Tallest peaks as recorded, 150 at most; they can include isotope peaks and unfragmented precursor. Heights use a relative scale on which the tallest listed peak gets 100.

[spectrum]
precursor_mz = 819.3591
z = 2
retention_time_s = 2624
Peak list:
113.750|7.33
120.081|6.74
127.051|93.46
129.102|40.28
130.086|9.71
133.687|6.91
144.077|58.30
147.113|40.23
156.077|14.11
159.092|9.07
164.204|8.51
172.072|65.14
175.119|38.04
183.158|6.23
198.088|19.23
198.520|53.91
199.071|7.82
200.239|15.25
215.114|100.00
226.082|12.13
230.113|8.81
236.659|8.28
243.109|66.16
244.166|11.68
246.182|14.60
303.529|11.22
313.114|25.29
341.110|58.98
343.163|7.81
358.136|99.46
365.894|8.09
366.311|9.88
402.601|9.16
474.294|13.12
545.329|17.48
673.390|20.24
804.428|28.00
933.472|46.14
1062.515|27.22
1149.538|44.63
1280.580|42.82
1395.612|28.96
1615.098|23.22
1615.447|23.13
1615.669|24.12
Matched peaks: y1 +K at 147.113, y2 +V at 246.182, y4 +EV at 474.294, y5 +A at 545.329, y6 +Q at 673.390, y7 +M at 804.428, y8 +E at 933.472, y9 +E at 1062.515, y10 +S at 1149.538, y11 +M at 1280.580, y12 +D at 1395.612, b1 +(+57.02)-N at 172.072, b2 +A at 243.109, b3 +D at 358.136, y1-H2O at 129.102, y1-NH3 at 130.086, b2-NH3 at 226.082, b3-NH3 at 341.110, a1 at 144.077, a2 at 215.114
Peptide candidates:
1. (+57.02)-NADMSEEMQAEVVK (70%)

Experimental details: Biological source: Schistosoma mansoni. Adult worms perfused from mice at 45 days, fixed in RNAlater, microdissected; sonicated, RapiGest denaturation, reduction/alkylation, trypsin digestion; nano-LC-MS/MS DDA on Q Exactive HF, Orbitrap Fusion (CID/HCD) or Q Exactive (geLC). Experimental condition: material: esophageal fragment; time: adult, 45 days after mouse infection. Peptides were generated by digestion with trypsin.